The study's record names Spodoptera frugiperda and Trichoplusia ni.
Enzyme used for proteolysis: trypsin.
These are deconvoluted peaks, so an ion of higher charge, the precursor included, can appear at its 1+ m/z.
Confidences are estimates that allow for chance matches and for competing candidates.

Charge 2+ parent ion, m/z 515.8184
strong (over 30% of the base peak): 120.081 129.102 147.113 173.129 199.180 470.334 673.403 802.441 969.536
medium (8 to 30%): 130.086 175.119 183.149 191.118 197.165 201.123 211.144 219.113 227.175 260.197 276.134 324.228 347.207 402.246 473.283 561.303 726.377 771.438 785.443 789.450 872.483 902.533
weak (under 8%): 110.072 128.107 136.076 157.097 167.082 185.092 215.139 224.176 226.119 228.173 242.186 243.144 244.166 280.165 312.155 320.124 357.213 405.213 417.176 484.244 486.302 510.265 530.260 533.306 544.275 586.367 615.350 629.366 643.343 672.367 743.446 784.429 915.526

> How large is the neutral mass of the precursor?
Subtract 1.00728 from the m/z and multiply the result by 2: 1029.622 Da.

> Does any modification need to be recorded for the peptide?
No reportable modification.

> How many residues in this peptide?
A total of 9 residues.

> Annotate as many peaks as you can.
120.081 [imm(F)], 129.102 [y1-H2O], 130.086 [y1-NH3], 147.113 [y1], 224.176 [b2-H2O], 242.186 [b2], 260.197 [y2], 320.124 [int. DGF], 324.228 [int. PLL], 357.213 [b3], 417.176 [int. DGFP], 470.334 [y4], 533.306 [a5], 544.275 [b5-NH3], 561.303 [b5], 743.446 [a7], 771.438 [b7], 789.450 [y7], 902.533 [y8]

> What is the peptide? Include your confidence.
KLDGFPLLK, probability 99%

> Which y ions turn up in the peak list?
y1, y2, y4, y7 and y8.

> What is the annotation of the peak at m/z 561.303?
The annotation at m/z 561.303 is b5, which stands for the first 5 residues (KLDGF), charge 1+.

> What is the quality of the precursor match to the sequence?
The theoretical value, m/z 515.8184, yields a relative error of 0.0 ppm.

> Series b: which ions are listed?
b2, b3, b5 and b7.